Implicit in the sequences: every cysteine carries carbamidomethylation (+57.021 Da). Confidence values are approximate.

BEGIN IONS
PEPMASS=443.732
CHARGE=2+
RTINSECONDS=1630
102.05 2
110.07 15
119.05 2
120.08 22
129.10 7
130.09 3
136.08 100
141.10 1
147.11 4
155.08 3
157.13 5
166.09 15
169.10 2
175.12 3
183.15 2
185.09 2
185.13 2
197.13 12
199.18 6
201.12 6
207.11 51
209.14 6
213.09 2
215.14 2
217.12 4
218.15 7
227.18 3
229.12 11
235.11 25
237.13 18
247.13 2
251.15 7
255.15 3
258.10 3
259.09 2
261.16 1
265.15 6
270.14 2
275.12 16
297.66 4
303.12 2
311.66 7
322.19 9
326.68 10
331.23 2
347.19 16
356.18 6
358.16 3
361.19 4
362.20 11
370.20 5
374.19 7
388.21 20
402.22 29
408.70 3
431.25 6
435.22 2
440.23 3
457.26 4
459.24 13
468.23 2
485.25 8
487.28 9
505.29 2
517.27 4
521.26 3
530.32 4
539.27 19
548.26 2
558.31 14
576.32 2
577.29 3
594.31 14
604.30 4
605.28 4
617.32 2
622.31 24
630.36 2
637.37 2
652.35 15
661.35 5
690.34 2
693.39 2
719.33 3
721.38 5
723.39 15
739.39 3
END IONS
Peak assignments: 110.07 immonium H, 120.08 immonium F, 136.08 immonium Y, 157.13 internal-AL-CO, 166.09 y1, 185.13 internal-AL, 207.11 a2, 209.14 internal-HV-CO, 235.11 b2, 237.13 internal-HV, 247.13 internal-HH-CO, 251.15 internal-LH, 265.15 y2, 270.14 y4^2+, 275.12 internal-HH, 311.66 b5^2+, 322.19 internal-ALH, 326.68 y5^2+, 361.19 b6^2+, 362.20 y6^2+, 374.19 internal-HHV, 388.21 internal-LHH, 402.22 y3, 457.26 a4, 459.24 internal-ALHH, 485.25 b4, 487.28 internal-LHHV, 521.26 y4-H2O, 539.27 y4, 594.31 a5, 604.30 b5-H2O, 622.31 b5, 652.35 y5, 693.39 a6, 721.38 b6, 723.39 y6
Peptide call: YALHHVF
Posterior probability: 99%
Next best: none
Elemental formula: C44H59N11O9; Calculated mass: 885.4497 Da; Matched intensity: 72%; Backbone bonds with an ion: 6 of 6; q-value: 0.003; Cleavage: one end was not made by the enzyme

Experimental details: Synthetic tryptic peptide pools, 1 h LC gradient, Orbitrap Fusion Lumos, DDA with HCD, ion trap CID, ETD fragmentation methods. Experimental condition: run type: standard; material: synthetic tryptic peptide pool. Ions fragmented via HCD. The sample consists of synthetic peptides.